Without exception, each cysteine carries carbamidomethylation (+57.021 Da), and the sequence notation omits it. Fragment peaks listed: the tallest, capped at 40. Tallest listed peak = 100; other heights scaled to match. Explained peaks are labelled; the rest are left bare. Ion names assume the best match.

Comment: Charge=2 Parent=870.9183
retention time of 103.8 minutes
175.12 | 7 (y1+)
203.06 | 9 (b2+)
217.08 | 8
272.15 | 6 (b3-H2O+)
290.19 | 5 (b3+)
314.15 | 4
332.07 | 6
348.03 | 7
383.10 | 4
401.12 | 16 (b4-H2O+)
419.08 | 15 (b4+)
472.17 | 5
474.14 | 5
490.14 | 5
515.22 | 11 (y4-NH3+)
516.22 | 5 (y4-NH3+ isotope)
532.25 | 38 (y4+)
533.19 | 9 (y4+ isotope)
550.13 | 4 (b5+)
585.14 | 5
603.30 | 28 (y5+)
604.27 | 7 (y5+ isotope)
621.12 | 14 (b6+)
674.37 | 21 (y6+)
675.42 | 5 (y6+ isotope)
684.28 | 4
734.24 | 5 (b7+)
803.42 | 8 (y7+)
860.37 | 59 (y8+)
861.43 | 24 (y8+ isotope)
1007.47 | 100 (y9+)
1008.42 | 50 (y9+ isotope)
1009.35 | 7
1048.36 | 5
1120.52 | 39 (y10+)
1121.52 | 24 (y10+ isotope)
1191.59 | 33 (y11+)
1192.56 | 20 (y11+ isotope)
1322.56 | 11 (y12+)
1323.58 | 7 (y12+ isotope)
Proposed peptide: SDSEMAIFGEAAPFLR
Est. probability: 99%
Matched intensity: 90%
Bonds covered: 12 of 15
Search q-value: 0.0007
Specificity: one end was not made by the enzyme
Stretches of unproven order: S1-D2, P13-L15

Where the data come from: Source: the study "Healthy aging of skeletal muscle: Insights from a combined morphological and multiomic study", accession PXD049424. organism=Homo sapiens. Sample conditions: material: skeletal muscle biopsy; clinical group: healthy (no neuromuscular disorder); extract: whole tissue protein lysate, tryptic digest. The proteins were cleaved with trypsin. Tandem mass spectra were obtained on Orbitrap Fusion Lumos by means of HCD fragmentation. MS2 resolution: low (0.5 m/z tolerance).